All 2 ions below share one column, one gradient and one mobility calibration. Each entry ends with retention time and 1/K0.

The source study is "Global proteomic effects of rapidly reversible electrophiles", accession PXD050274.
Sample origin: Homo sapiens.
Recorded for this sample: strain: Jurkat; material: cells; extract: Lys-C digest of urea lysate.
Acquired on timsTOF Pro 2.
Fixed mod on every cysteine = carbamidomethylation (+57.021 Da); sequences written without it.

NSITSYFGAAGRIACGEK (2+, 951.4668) RT 34.7 min; 1/K0 = 1.151
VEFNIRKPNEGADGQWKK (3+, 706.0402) RT 23.4 min; 1/K0 = 0.915